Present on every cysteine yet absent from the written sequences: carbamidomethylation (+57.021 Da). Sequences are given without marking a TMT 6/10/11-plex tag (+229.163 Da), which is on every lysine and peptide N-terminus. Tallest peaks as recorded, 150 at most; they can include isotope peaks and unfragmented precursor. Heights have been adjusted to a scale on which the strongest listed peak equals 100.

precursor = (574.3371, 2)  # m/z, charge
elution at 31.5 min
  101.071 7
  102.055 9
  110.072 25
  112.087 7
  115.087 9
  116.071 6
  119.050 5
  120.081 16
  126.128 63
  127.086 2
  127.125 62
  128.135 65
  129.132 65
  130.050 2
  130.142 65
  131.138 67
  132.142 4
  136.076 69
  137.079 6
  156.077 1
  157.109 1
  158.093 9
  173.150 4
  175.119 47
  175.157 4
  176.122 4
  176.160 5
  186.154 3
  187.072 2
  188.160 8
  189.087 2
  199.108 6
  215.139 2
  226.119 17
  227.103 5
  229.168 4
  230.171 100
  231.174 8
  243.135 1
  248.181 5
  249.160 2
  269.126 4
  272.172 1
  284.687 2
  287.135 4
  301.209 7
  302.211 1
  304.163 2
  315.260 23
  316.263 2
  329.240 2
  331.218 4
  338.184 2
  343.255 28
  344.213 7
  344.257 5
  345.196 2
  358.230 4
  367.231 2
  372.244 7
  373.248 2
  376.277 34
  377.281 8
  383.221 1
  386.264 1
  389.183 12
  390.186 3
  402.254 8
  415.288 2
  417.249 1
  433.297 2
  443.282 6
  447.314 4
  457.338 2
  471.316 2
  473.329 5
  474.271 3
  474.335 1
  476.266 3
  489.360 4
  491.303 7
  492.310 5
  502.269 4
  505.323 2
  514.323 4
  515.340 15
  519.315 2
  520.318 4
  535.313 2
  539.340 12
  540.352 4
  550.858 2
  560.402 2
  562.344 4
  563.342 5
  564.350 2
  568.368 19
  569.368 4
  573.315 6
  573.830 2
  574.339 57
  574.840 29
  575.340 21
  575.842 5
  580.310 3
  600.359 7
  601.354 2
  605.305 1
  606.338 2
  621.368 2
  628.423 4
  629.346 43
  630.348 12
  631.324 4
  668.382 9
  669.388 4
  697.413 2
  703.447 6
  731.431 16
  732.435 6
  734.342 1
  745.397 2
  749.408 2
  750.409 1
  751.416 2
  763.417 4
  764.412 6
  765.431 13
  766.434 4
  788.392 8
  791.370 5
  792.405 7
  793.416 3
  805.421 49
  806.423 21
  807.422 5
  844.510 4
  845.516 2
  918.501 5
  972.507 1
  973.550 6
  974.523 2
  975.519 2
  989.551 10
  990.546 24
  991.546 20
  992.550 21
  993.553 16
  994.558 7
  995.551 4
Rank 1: LPQYLER [fairly high, 95%]
Modified residues: only the fixed ones
Matched intensity: 62%
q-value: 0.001
Neutral mass: 1146.660 Da
Identified fragments: 230.171 whole tag, 136.076 imm Y, 131.138 reporter, 129.132 reporter, 130.142 reporter, 128.135 reporter, 126.128 reporter, 127.125 reporter, 574.339 p++, 805.421 y6+, 175.119 y1+, 574.840 p++ isotope, 343.255 b1+, 315.260 a1+, 806.423 y6+ isotope, 575.340 p++ 2nd isotope, 568.368 b3+, 731.431 b4+, 389.183 int PQY, 102.055 imm E, 158.093 y1-NH3+, 231.174 whole tag isotope, 788.392 y6-NH3+, 101.071 imm Q, 112.087 imm R-NH3, 732.435 b4+ isotope, 973.550 b6+, 137.079 imm Y isotope, 575.842 p++ 3rd isotope, 807.422 y6+ 2nd isotope, 344.257 b1+ isotope, 569.368 b3+ isotope, 132.142 reporter isotope, 287.135 y2-NH3+, 844.510 b5+, 502.269 int PQYL, 176.122 y1+ isotope, 390.186 int PQY isotope, 580.310 y4+, 845.516 b5+ isotope, 304.163 y2+, 316.263 a1+ isotope, 157.109 y1-H2O+, 417.249 y3+

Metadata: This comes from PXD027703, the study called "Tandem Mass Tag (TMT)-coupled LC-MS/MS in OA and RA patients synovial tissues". Organism of origin: Homo sapiens. The peptides come from proteins digested with trypsin. Instrument used: Q Exactive. Fragmentation used: HCD.